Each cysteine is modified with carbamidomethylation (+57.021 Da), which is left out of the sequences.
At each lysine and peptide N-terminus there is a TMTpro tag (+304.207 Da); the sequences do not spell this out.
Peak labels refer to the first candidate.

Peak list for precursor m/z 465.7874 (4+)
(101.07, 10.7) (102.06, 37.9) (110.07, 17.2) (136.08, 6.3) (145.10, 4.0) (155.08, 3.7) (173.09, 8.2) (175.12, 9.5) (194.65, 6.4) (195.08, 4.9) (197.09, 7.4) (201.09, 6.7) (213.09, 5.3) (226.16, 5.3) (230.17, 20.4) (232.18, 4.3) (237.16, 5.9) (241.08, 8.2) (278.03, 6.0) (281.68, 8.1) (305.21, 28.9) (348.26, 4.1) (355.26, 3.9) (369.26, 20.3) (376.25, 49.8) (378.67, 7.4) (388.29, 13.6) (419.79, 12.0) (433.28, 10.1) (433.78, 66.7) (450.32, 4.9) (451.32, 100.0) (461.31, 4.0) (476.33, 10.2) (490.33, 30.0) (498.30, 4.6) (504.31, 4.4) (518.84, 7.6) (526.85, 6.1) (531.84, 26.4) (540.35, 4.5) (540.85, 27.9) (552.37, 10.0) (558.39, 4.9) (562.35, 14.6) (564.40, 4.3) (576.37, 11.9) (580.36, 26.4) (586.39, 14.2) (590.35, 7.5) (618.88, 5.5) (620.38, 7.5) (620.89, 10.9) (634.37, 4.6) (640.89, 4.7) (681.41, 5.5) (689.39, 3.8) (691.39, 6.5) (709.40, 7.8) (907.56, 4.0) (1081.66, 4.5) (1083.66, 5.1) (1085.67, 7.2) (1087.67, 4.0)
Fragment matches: 102.06 is Imm-E; 145.10 is int(TA-CO); 155.08 is int(TA-H2O); 173.09 is int(TA); 201.09 is int(AE); 226.16 is y1²⁺; 281.68 is y2-H2O²⁺; 305.21 is cleaved tag; 369.26 is b1²⁺; 433.78 is b2²⁺; 451.32 is y1; 490.33 is b3²⁺; 531.84 is b4-H2O²⁺; 540.85 is b4²⁺; 562.35 is y2-H2O; 576.37 is b5²⁺; 580.36 is y2; 640.89 is b6²⁺; 691.39 is y3-H2O; 709.40 is y3
Match: KELTAEEK, almost certain
Elemental formula: C64[13C]21H145N13[15N]6O25
Calculated monoisotopic mass: 1859.1186 Da

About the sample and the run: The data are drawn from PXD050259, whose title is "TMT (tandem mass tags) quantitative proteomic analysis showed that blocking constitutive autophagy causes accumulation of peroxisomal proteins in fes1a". Source organism: Arabidopsis thaliana. Sample conditions: material: seedlings; medium: MS solid medium. The peptides come from proteins digested with trypsin. Tandem mass spectra were obtained on Q Exactive HF by means of HCD fragmentation.